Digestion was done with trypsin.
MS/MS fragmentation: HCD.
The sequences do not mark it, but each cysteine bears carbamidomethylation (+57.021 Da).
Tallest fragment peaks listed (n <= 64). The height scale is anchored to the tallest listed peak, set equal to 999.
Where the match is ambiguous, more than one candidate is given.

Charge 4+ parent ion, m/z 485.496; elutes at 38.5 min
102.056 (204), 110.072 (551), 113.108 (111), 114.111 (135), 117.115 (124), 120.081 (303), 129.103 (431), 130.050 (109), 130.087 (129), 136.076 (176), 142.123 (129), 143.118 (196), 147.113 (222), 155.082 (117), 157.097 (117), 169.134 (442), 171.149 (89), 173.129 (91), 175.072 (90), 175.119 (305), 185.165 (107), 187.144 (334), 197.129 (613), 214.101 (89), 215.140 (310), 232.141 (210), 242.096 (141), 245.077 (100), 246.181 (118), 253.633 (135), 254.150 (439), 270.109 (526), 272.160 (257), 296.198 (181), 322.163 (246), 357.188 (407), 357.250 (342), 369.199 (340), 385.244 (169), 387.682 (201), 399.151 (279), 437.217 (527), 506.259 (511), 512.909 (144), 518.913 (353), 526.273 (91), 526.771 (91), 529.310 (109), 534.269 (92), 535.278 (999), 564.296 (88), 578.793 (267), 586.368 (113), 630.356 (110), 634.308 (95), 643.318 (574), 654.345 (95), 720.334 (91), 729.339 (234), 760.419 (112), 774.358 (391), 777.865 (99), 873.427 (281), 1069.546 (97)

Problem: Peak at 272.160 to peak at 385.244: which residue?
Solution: The gap amounts to 113.084; the matching residue is leucine or isoleucine (L/I) at residue mass 113.084.

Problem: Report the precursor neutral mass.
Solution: 1937.955 Da. Working: subtract the proton mass 1.00728 from the m/z, then multiply by 4.

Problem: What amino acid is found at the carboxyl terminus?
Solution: R = arginine.

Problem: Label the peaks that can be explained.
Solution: 175.119 y1 +R, 232.141 y2 +G, 369.199 y3 +H, 506.259 y4 +H, 253.633 y4++, 643.318 y5 +H, 322.163 y5++, 774.358 y6 +M, 387.682 y6++, 873.427 y7 +V, 437.217 y7++, 1069.546 y9 +PV, 535.278 y9++, 357.188 y9+++, 578.793 y10++ +S, 729.339 y13++ +GDE, 777.865 y14++ +P, 518.913 y14+++, 215.140 b2 +LT, 272.160 b3 +G, 385.244 b4 +L, 654.345 b7 +PGD, 634.308 y11-H2O++, 720.334 y13-H2O++, 197.129 b2-H2O, 254.150 b3-H2O, 187.144 a2, 357.250 a4, 155.082 int PG, 245.077 int DE, 270.109 int PGD, 296.198 int PVV, 399.151 int PGDE, 564.296 int PVVMH, 102.056 E immonium, 110.072 H immonium

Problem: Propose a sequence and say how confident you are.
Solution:
- LTGLPGDESPVVMHHHGR	99%

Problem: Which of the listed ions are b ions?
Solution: b2, b3, b4 and b7.

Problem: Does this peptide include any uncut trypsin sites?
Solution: Zero missed sites.